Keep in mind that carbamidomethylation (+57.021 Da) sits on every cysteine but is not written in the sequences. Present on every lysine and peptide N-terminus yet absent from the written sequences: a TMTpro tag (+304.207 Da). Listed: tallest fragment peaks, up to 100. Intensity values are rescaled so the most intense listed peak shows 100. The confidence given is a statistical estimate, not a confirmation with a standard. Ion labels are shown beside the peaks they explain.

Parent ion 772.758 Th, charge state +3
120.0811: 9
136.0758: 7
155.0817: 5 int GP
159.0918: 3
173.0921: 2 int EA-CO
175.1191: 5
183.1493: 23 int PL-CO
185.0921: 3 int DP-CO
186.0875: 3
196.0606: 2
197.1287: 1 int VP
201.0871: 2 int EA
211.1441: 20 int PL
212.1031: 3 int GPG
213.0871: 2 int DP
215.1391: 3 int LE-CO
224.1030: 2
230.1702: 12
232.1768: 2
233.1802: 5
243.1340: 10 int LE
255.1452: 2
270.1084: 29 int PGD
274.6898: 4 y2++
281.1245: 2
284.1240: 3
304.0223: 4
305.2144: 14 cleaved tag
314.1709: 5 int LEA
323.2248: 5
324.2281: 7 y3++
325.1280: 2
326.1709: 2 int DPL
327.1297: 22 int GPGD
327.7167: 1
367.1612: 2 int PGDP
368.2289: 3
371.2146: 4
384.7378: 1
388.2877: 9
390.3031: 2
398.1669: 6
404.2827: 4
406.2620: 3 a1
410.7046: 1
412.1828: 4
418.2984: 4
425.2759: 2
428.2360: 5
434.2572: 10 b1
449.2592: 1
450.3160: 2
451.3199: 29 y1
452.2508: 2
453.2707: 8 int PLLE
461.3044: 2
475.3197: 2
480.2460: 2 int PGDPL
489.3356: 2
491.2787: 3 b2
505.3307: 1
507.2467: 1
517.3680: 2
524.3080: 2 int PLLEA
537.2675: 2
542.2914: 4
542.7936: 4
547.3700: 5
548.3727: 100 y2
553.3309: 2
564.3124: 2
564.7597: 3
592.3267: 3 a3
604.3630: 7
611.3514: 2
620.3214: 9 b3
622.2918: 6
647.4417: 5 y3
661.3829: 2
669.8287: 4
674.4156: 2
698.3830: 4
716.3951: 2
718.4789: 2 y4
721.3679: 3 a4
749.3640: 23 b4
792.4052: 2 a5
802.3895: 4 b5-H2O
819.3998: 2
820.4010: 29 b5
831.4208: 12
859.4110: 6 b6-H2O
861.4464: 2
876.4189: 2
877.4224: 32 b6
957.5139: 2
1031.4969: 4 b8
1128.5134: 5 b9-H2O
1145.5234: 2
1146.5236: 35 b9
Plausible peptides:
1. EGEEAGPGDPLLEAVPK (confidence 99%)
Mods: only the fixed ones | Calculated mass: 2315.2506 Da | Share of listed intensity explained: 71% | Bond coverage: 12 of 16 | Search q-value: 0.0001 | Source protein: Hsp90 co-chaperone Cdc37 (Cdc37, Q63692) | Location: 354-370 | Precursor neutral mass: 2315.252 Da | Order taken from the database: P7-G8, P10-E13

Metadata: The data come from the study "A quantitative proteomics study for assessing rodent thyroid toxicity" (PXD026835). This sample is of Rattus norvegicus origin. Protein digestion was performed with trypsin. Instrument used: Q Exactive HF. Fragmentation used: HCD.